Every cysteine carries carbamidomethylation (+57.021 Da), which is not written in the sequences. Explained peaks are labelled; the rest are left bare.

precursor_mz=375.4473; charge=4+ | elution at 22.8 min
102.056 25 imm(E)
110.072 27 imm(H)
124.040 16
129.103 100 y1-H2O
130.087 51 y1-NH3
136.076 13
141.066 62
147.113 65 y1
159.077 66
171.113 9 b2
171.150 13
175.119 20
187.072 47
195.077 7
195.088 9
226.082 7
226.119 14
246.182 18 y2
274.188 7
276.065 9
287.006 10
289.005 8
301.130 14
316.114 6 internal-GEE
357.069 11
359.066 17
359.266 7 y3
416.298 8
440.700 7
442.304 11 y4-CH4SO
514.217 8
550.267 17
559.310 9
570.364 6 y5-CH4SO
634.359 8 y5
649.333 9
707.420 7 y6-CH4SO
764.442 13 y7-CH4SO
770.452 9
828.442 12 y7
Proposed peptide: LGEENKGHQM(+15.99)LVK
Confidence in the match: secure
Chemical formula: C63H107N19O21S; Calculated monoisotopic mass: 1497.7610 Da; Mass error: -0.6 ppm; Bond coverage: 6 of 12; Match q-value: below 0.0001; Species: Homo sapiens; Order taken from the database: L1-G2, E3-K6, G7-H8, Q9-M10

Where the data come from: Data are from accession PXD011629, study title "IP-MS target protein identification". Sample details: material: SDS-PAGE gel band of immunoprecipitate; treatment: immunoprecipitation with monoclonal antibody; extract: antibody pull-down, in-gel digest. Digestion: trypsin. Fragmentation used: HCD.